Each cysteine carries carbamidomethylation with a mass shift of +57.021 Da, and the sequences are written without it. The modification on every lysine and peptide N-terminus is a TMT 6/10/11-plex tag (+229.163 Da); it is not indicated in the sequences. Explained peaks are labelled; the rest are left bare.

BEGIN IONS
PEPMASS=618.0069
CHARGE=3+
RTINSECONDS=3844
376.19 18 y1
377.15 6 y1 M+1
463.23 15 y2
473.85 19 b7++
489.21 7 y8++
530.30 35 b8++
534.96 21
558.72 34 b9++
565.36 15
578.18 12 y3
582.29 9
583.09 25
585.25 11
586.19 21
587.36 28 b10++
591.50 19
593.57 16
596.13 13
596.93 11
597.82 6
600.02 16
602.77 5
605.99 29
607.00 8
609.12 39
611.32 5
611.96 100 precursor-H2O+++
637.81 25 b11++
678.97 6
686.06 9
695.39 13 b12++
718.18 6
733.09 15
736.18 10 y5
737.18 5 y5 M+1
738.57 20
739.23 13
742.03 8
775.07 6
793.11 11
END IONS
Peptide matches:
- STQESLAIGGTDSK: 0.99
Modified residues: only the fixed ones | Calculated monoisotopic mass: 1850.9991 Da | Precursor error: -0.1 ppm | Share of listed intensity explained: 47% | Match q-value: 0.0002 | Species: Mus musculus | Neutral mass: 1850.999 Da | Residues the ladder does not order: S1-L6

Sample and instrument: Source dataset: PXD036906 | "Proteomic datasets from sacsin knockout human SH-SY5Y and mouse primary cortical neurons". Sample organism: Mus musculus. Proteins were subjected to digestion with trypsin. Tandem mass spectra were obtained by CID. Fragment m/z values are accurate only to about 0.5.